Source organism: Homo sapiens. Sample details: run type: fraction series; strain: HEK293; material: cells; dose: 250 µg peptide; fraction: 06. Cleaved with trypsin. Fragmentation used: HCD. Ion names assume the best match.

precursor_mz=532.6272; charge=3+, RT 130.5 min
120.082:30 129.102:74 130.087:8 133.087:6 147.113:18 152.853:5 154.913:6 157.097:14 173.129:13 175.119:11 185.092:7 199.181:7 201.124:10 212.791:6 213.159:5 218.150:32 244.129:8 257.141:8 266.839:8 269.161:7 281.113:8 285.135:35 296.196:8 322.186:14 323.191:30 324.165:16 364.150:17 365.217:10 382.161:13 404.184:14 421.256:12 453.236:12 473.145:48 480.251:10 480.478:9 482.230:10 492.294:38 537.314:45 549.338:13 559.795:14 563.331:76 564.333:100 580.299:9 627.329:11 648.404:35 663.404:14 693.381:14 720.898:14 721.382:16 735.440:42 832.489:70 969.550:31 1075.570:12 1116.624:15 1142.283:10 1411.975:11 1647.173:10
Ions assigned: 147.113 (y1 +K); 218.150 (y2 +A); 365.217 (y3 +F); 549.338 (y5 +AL); 648.404 (y6 +V); 735.440 (y7 +S); 832.489 (y8 +P); 969.550 (y9 +H); 1116.624 (y10 +F); 157.097 (b1 +(+43.01)-L); 244.129 (b2 +S); 480.251 (b4 +VH); 627.329 (b5 +F); 559.795 (b10++); 130.087 (y1-NH3); 201.124 (y2-NH3); 129.102 (a1); 324.165 (internal SVH); 120.082 (immonium F)
Putative IDs:
  (+43.01)-LSVHFHPSVALFAK	99%
Elemental formula: C76H114N20O18
Monoisotopic mass: 1594.8620 Da
Precursor mass error: -1.4 ppm
Matched intensity: 40%
Backbone bonds with an ion: 12 of 13
Protein: CCAAT/enhancer-binding protein zeta (CEBPZ, Q03701)
Location: 719-732
Protein's organism: Homo sapiens
Precursor neutral mass: 1594.860 Da